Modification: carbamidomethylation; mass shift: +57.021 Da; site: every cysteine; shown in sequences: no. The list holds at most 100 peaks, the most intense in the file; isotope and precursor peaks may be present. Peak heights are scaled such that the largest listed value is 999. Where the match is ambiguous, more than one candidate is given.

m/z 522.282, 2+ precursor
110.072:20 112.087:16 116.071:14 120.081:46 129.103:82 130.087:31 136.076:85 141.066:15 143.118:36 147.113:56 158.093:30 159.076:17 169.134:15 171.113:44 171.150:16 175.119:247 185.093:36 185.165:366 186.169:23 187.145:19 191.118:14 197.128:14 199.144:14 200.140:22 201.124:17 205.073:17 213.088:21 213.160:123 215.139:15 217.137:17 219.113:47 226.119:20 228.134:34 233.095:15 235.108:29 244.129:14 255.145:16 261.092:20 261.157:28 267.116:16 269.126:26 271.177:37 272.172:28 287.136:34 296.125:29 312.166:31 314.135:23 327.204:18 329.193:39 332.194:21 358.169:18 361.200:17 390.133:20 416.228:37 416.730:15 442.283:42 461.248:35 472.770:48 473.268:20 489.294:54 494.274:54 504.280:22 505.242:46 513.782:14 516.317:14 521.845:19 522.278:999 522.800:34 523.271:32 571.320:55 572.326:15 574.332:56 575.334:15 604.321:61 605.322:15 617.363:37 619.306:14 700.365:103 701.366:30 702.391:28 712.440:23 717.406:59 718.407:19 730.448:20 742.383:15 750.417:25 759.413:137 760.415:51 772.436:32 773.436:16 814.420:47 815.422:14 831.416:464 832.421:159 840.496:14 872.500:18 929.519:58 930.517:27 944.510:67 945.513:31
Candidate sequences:
  VIMEEIGPR (near certain)
Chemical formula: C45H78N12O14S; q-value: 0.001; Organism: Bombyx mori; Precursor neutral mass: 1042.549 Da
Assignments: imm R-NH3 = 112.087, y1-NH3 = 158.093, y1 = 175.119, a2 = 185.165, a2 M+1 = 186.169, b2 = 213.160, y2-NH3 = 255.145, y2 = 272.172, y3-NH3 = 312.166, y3 = 329.193, int MEE = 390.133, y4 = 442.283, y5 = 571.320, y5 M+1 = 572.326, y6 = 700.365, y6 M+1 = 701.366
Further peaks fit a co-eluting peptide: VLNLDKWR (2+), giving b3 = 327.204, y2 = 361.200, y3 = 489.294, y4 = 604.321, y5 = 717.406

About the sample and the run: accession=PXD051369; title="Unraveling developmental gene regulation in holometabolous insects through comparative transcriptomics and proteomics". The origin of the sample is Bombyx mori. Conditions of this sample: material: whole animal; time: pupa, day 3 post-pupation; stage: pupa. Enzymatic digestion was performed using trypsin. Note that the data were acquired on Orbitrap Exploris 480 with HCD fragmentation.